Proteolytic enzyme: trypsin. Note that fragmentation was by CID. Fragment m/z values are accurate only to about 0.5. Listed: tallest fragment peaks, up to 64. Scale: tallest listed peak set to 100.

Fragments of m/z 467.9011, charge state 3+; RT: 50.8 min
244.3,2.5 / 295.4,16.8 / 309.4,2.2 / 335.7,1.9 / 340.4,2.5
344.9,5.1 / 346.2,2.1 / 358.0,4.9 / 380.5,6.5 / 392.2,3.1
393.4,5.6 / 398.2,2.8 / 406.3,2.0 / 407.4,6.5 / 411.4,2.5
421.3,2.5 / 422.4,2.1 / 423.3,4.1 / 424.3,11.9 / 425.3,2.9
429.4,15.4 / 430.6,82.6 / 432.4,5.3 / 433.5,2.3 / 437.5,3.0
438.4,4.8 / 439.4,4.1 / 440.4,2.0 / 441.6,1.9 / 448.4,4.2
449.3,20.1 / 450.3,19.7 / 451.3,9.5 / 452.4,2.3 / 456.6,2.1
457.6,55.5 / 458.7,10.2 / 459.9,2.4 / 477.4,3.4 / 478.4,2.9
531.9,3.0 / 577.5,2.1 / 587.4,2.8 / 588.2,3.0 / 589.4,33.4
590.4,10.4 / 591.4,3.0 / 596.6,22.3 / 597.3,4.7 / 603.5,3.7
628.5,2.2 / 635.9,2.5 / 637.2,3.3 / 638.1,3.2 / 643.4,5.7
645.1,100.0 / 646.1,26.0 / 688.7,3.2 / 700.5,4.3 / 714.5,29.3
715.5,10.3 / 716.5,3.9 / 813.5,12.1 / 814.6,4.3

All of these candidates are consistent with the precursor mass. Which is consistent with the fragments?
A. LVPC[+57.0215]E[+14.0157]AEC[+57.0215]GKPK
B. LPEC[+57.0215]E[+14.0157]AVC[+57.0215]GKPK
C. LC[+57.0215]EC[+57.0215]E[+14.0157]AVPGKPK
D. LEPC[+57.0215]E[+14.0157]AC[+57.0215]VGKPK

LPEC[+57.0215]E[+14.0157]AVC[+57.0215]GKPK, candidate B. Matching the b and y ions to the spectrum gives 7 for A, 16 for B, 4 for C and 12 for D.

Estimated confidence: fairly confident, 85%
Close rivals: LPE[+14.0157]C[+57.0215]EAVC[+57.0215]GKPK (doubtful, 5%)
Peak identities for the first candidate:
y2: 244.3
y4: 429.4
y5: 589.4
y5++: 295.4
y6++: 344.9
y9++: 531.9
y10++: 596.6
y11++: 645.1
y11+++: 430.6
b5: 643.4
b6: 714.5
b7: 813.5
y4-H2O: 411.4
y5 isotope: 590.4
b6 isotope: 715.5
b7 isotope: 814.6